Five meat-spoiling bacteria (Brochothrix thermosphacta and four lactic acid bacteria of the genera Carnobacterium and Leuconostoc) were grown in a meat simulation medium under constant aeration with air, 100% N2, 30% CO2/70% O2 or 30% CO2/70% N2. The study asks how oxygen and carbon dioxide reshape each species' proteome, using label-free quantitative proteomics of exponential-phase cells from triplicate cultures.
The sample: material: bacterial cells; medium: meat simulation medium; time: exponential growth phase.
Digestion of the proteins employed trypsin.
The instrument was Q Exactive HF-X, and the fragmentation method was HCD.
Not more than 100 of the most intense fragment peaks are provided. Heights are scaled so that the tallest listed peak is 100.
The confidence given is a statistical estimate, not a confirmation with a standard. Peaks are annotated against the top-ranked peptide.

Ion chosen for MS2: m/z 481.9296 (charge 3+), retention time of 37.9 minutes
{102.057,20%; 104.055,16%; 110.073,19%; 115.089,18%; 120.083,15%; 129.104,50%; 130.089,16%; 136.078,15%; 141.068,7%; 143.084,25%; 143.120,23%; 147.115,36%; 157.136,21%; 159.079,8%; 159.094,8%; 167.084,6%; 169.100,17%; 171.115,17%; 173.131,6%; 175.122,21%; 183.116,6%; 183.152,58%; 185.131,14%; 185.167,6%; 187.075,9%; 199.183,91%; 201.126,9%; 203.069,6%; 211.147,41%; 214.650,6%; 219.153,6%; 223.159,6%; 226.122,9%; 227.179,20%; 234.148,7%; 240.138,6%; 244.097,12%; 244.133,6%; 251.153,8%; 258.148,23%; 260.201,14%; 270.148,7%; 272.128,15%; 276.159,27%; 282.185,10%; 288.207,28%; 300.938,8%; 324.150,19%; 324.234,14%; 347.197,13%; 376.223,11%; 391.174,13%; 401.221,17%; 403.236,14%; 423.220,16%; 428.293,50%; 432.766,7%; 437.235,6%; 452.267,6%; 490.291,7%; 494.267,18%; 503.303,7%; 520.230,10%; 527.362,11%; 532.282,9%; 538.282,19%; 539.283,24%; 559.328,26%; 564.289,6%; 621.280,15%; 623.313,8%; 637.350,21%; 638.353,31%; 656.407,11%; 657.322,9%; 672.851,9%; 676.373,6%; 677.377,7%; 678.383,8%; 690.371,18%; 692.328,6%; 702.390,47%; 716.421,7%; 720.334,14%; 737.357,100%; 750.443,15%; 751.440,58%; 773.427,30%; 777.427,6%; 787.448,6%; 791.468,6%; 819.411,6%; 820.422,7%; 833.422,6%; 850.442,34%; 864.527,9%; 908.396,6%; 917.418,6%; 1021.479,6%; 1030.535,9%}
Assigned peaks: {"y1 +K": 147.115, "y2 +I": 260.201, "y4 +PA": 428.293, "y4²⁺": 214.650, "y5 +V": 527.362, "y6 +E": 656.407, "y7 +M": 787.448, "y10 +N(deam)GA": 1030.535, "y13²⁺ +ADK": 672.851, "b2 +VA": 171.115, "b9": 917.418, "y1-H2O": 129.104, "y1-NH3": 130.089, "a2": 143.120, "a3": 258.148, "E immonium": 102.057, "M immonium": 104.055}
Rank 1: VADKN(deam)GAMEVPAIK
Chance of being right: 95%
PTMs: deamidation on N5
Calculated monoisotopic mass: 1442.7439 Da
Bond coverage: 9 of 13
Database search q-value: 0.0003
From protein: Phosphoglucosamine mutase (glmM, A0A2R7ZWE5)
Protein's organism: Carnobacterium divergens
Measured neutral mass: 1442.767 Da